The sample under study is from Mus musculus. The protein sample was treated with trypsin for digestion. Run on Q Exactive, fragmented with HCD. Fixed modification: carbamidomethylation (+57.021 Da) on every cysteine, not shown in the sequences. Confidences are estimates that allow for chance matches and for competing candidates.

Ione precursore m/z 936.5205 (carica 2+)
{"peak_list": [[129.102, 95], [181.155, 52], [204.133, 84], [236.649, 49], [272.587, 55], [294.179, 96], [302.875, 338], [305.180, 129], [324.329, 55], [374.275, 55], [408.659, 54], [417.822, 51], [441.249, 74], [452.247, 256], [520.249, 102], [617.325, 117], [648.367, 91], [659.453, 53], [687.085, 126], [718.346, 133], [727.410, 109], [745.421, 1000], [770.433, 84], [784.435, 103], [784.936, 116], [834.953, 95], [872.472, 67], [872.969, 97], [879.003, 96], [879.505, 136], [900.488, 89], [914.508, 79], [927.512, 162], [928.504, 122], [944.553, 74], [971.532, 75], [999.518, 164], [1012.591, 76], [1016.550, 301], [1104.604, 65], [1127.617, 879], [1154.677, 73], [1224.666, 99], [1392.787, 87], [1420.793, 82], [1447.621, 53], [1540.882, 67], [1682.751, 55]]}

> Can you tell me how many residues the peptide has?
Residue count: 17.

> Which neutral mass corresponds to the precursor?
1871.026 Da, from (m/z − 1.00728) × 2.

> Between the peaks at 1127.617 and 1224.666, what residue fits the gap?
The separation is 97.049, consistent with proline (P) at residue mass 97.053.

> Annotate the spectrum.
y1-H2O 129.102, y2 204.133, int. PPV 294.179, y3 305.180, int. PPVF 441.249, y4 452.247, b4 520.249, y6 648.367, b6 718.346, y7-H2O 727.410, y7 745.421, b14 2+ 784.435, b14 2+ 13C 784.936, b15 2+ 834.953, y16 2+ 879.003, y16 2+ 13C 879.505, p-H2O 2+ 927.512, y9 944.553, a9 971.532, b9 999.518, b10 1127.617, y11 1154.677, b11 1224.666, a13 1392.787, b13 1420.793

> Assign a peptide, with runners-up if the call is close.
DRTFPTPIAKPPVFTGK
Probability correct: 0.99
Competing matches: none found

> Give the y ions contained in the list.
y2, y3, y4, y6, y7, y9, y11 and y16.